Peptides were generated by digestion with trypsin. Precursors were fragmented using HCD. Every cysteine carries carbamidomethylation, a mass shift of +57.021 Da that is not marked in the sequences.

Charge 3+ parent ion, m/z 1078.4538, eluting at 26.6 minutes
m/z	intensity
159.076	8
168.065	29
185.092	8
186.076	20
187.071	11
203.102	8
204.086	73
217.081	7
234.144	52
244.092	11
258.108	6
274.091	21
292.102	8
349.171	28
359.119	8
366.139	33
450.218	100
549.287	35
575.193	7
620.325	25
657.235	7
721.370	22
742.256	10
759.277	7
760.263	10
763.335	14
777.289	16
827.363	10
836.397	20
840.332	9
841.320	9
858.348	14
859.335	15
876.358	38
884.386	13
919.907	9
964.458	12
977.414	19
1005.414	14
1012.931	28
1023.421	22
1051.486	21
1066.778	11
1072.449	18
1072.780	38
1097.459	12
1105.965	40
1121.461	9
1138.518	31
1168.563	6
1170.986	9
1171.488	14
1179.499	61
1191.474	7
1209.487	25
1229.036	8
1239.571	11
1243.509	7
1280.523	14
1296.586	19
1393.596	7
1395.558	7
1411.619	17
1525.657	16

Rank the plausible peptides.
* TTSEDNEVFGEADANQNN(deam)GTSSQDTAVTDSK, confident, 98%

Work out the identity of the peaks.
159.076 -> GT internal | 185.092 -> b2-H2O | 187.071 -> GE internal | 203.102 -> b2 | 217.081 -> SE internal | 234.144 -> y2 | 244.092 -> NE internal | 258.108 -> GEA internal | 349.171 -> y3 | 359.119 -> EDN internal | 450.218 -> y4 | 549.287 -> y5 | 620.325 -> y6 | 721.370 -> y7 | 759.277 -> b7-H2O | 760.263 -> b7-NH3 | 763.335 -> y15²⁺ | 777.289 -> b7 | 827.363 -> y16²⁺ | 836.397 -> y8 | 858.348 -> b8-H2O | 859.335 -> b8-NH3 | 876.358 -> b8 | 884.386 -> y17²⁺ | 919.907 -> y18²⁺ | 964.458 -> y9 | 977.414 -> y19²⁺ | 1005.414 -> b9-H2O | 1012.931 -> y20²⁺ | 1023.421 -> b9 | 1051.486 -> y10 | 1072.449 -> parent-H2O³⁺ | 1072.780 -> parent-NH3³⁺ | 1097.459 -> y22-NH3²⁺ | 1105.965 -> y22²⁺ | 1138.518 -> y11 | 1170.986 -> y23-NH3²⁺ | 1171.488 -> y23-NH3²⁺ iso1 | 1179.499 -> y23²⁺ | 1191.474 -> b11-H2O | 1209.487 -> b11 | 1229.036 -> y24²⁺ | 1239.571 -> y12 | 1280.523 -> b12 | 1296.586 -> y13 | 1393.596 -> y14-H2O | 1395.558 -> b13 | 1411.619 -> y14 | 1525.657 -> y15

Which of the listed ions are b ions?
b2, b7, b8, b9, b11, b12 and b13.

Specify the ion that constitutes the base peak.
m/z 450.218 represents y4, namely the last 4 residues (TDSK), charge 1+.

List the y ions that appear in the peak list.
y2, y3, y4, y5, y6, y7, y8, y9, y10, y11, y12, y13, y14, y15, y16, y17, y18, y19, y20, y22, y23 and y24.